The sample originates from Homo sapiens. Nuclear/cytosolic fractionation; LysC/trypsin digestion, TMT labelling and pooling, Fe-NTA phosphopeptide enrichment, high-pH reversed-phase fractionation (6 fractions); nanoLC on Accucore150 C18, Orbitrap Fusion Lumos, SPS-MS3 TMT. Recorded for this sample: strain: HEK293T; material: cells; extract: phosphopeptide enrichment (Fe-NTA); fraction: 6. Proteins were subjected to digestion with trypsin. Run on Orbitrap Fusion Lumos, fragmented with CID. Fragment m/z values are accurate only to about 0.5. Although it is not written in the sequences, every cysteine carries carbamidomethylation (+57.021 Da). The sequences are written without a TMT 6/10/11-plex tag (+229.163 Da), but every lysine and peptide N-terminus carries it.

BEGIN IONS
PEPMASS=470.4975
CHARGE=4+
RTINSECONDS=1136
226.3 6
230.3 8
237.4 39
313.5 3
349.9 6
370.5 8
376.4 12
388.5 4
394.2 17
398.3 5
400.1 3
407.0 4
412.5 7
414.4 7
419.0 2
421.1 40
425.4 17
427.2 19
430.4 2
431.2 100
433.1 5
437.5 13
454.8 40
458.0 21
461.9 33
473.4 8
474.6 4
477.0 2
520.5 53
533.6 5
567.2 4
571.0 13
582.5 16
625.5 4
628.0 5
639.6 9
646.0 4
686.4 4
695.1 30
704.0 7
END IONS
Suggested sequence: ALPNNTSSS[Phospho]PQPK (0.85) or ALPNNTSS[Phospho]SPQPK (0.10)
Modifications: phosphorylation on S9
Formula: C72[13C]8H134N19[15N]2O28P
Monoisotopic mass: 1877.9654 Da
Explained intensity: 40%
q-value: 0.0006
Source protein: Cellular tumor antigen p53 (TP53, P04637)
Location: 307-319
Protein's organism: Homo sapiens
Neutral mass: 1877.961 Da
Order not fixed by the main ion series: A1-L2, P3-N4, S8-Q11
Annotation for the first candidate:
ion	m/z
y1	376.4
y2	473.4
y2^2	237.4
y6^2	477.0
y7^2	520.5
y8^2	571.0
y9^2	628.0
b2	414.4
b4	625.5
b5^2	370.5
b6^2	421.1
b9-H2O^2	582.5
b11-H2O^2	695.1